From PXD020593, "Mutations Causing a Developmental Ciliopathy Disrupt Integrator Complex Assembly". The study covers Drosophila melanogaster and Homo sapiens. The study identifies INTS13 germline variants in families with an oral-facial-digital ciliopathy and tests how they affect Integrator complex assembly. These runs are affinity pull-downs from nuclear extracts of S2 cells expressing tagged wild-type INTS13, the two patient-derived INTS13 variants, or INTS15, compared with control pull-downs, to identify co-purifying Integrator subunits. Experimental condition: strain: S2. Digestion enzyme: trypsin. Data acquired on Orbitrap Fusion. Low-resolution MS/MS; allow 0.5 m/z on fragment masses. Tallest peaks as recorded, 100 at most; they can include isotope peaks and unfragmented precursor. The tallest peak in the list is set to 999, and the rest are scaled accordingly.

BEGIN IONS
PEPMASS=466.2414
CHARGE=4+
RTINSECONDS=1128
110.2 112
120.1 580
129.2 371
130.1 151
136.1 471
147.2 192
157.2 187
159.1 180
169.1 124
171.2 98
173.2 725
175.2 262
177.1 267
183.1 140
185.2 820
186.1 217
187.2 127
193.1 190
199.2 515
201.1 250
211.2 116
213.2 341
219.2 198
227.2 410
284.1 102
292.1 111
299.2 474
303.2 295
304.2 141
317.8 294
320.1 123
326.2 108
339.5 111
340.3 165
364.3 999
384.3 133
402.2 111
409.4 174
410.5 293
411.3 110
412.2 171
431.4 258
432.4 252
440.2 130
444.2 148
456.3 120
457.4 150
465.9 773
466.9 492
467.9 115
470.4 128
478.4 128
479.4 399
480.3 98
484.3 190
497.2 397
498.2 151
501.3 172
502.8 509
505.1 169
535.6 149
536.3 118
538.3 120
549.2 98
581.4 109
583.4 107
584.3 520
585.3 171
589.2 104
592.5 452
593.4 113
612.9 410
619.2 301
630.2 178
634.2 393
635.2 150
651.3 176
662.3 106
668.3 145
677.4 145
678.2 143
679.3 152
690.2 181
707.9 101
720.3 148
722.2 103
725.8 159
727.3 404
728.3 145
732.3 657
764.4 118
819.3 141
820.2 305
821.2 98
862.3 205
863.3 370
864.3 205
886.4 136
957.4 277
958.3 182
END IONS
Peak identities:
175.2	y1
303.2	y2
440.2	y3
497.2	y4
634.2	y5
820.2	y6
502.8	y8++
584.3	y9++
612.9	y10++
725.8	y12++
171.2	b2
299.2	b3
412.2	b4
677.4	y11++ or b7-H2O
136.1	Imm-Y
159.1	Imm-W
498.2	y4 13C
635.2	y5 13C
821.2	y6 13C
Shortlist:
- LGQLPEGYALWHGHQR, very strong, 99%
Modifications: none
Formula: C85H124N26O22
Explained intensity: 22%
Organism: Drosophila melanogaster
Stretches of unproven order: L1-G2, P5-E6, A9-L10